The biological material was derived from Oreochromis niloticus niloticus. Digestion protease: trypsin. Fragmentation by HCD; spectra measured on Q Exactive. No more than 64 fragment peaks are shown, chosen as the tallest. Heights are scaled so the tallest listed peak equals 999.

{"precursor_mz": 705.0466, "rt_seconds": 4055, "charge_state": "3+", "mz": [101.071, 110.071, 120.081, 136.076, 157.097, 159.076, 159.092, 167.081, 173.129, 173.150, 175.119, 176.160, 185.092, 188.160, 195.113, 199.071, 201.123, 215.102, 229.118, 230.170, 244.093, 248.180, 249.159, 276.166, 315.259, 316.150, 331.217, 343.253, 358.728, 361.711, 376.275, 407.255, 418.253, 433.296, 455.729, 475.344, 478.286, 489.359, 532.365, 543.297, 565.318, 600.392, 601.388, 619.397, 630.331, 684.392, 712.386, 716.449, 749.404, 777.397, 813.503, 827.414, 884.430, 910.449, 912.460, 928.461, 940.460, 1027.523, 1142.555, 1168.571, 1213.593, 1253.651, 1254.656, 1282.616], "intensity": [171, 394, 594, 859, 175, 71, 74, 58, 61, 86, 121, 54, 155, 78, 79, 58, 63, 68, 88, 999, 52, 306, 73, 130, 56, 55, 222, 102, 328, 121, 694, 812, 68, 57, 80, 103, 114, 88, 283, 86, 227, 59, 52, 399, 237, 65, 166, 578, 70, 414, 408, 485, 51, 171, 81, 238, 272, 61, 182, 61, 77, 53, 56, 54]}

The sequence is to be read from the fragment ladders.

A precursor at m/z 705.0466 with charge 3+ means a neutral mass of 2112.118 Da.

y ions in order from the C-terminus, measured from water plus a proton (19.018):
y1 376.275: +357.257 = K(+229.16)
y2 475.344: +99.069 = V
y3 532.365: +57.021 = G
y4 619.397: +87.032 = S
y5 716.449: +97.052 = P
y6 813.503: +97.054 = P
Difference between MH+ and the last y ion: 1299.62 = a gap, left open

b ions in order from the N-terminus, measured from a proton (1.007):
b1 331.217: +330.210 = T with the terminal +229.16
b2 478.286: +147.069 = F
b3 565.318: +87.032 = S
b4 712.386: +147.068 = F
b5 827.414: +115.028 = D
b6 928.461: +101.047 = T
b7 1027.523: +99.062 = V
b8 1142.555: +115.032 = D
b9 1213.593: +71.038 = A

Joining the ladders at b 1213.593 and y 813.503: 87.04 = S

The matching peptide is [TMT6plex]-TFSFDTVDASPPSGVK[TMT6plex]; 2112.114 Da is its calculated mass.

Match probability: 0.99
Fragment matches:
* 120.081 = Imm-F
* 157.097 = int. GV
* 159.076 = int. AS
* 167.081 = int. SP-H2O
* 173.129 = int. TV-CO
* 185.092 = int. SP
* 195.113 = int. PP
* 201.123 = int. TV
* 215.102 = int. VD
* 230.170 = whole tag
* 316.150 = int. DTV
* 331.217 = b1
* 358.728 = y5(2+)
* 376.275 = y1
* 407.255 = y6(2+)
* 475.344 = y2
* 478.286 = b2
* 532.365 = y3
* 565.318 = b3
* 601.388 = y4-H2O
* 619.397 = y4
* 684.392 = a4
* 712.386 = b4
* 716.449 = y5
* 813.503 = y6
* 827.414 = b5
* 910.449 = b6-H2O
* 928.461 = b6
* 1027.523 = b7
* 1142.555 = b8
* 1213.593 = b9
* 1282.616 = b10-H2O